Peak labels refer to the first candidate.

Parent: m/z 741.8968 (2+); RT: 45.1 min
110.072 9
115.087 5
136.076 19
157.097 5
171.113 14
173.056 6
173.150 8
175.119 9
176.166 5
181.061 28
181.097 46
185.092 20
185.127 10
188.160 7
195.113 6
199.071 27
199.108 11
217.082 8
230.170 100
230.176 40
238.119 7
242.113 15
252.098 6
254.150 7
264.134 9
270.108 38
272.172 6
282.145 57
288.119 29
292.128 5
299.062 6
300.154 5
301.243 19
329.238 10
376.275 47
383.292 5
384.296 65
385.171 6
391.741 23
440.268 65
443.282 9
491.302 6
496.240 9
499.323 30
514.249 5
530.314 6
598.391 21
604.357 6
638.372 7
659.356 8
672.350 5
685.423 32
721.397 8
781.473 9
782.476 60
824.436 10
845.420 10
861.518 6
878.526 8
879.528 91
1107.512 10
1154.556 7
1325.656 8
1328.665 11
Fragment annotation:
| m/z | ion |
|---|---|
| 376.275 | y1 +K(tmt) |
| 491.302 | y2 +D |
| 638.372 | y3 +F |
| 824.436 | y5 +GE |
| 1154.556 | y8 +NSE |
| 329.238 | b1 +(tmt)-V |
| 443.282 | b2 +N |
| 530.314 | b3 +S |
| 659.356 | b4 +E |
| 845.420 | b6 +GE |
| 1107.512 | b8 +FD |
| 301.243 | a1 |
| 230.170 | tag ion |
Interpretation: (tmt)-VNSEGEFDK(tmt)
Match confidence: 90%
Modified residues: a TMT 6/10/11-plex tag on the N-terminus and a TMT 6/10/11-plex tag on K9 | Calculated monoisotopic mass: 1481.7768 Da | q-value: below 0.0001 | From protein: Ubiquitin carboxyl-terminal hydrolase 33 (USP33, Q8TEY7) | Precursor neutral mass: 1481.779 Da

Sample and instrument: Derived from Homo sapiens. Conditions of this sample: run type: fraction series; material: cells; fraction: 2. For digestion, trypsin was used. Setup: Q Exactive HF, HCD.